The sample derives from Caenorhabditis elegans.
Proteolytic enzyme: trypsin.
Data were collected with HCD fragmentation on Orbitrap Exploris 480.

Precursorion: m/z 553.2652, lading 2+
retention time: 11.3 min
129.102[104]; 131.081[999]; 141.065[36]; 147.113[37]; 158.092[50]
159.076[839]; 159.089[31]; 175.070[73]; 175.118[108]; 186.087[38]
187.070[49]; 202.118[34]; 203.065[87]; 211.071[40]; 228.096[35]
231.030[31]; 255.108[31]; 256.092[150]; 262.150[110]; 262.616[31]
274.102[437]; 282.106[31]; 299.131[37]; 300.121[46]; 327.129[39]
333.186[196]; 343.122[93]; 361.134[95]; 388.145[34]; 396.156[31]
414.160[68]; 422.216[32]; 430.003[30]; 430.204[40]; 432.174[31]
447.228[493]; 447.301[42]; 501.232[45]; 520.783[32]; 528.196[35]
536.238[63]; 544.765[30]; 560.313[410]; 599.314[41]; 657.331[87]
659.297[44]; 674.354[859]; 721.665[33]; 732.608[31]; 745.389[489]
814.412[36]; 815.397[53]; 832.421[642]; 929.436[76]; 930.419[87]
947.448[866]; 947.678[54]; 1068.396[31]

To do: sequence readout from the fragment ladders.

With m/z 553.2652 and charge 2+, the precursor has a neutral mass of 1104.516 Da.

The y series goes from the C-terminus, and its starting value is water plus a proton (19.018):
y1 175.118: +156.100 = R
y2 262.150: +87.032 = S
y3 333.186: +71.036 = A
y4 447.228: +114.042 = N
y5 560.313: +113.085 = L/I
y6 674.354: +114.041 = N
y7 745.389: +71.035 = A
y8 832.421: +87.032 = S
y9 947.448: +115.027 = D
From the last y ion to the intact peptide (MH+): 158.08 = a gap, perhaps A + S, or G + T

b ladder as read from the N-terminus, with a proton (1.007) as the base:
b2 159.076: +158.069 = a gap, perhaps A + S, or G + T
b3 274.102: +115.026 = D
b4 361.134: +87.032 = S
b5 432.174: +71.040 = A
b7 659.297: +227.123 = a gap, perhaps A + R, or L/I + N, or Q + V

From these steps alone: [158.069]DSANLNASR. Any L could be I.

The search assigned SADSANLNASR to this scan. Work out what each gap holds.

158.069: SA, 158.069 by calculation
Total: 1104.516 Da calculated, 1104.516 Da from the precursor.

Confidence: very strong
Peaks accounted for: 131.08 (a2) | 947.45 (y9) | 674.35 (y6) | 159.08 (b2) | 832.42 (y8) | 447.23 (y4) | 745.39 (y7) | 274.10 (b3) | 560.31 (y5) | 333.19 (y3) | 256.09 (b3-H2O) | 262.15 (y2) | 175.12 (y1) | 361.13 (b4) | 343.12 (b4-H2O) | 930.42 (y9-NH3) | 203.07 (DS internal) | 657.33 (y6-NH3) | 929.44 (y9-H2O) | 175.07 (DS-CO internal) | 414.16 (b5-H2O) | 815.40 (y8-NH3) | 158.09 (y1-NH3) | 187.07 (AD internal) | 501.23 (y10-NH3++) | 659.30 (b7) | 430.20 (y4-NH3) | 186.09 (AN internal) | 141.07 (b2-H2O) | 814.41 (y8-H2O) | 388.15 (DSAN internal) | 432.17 (b5)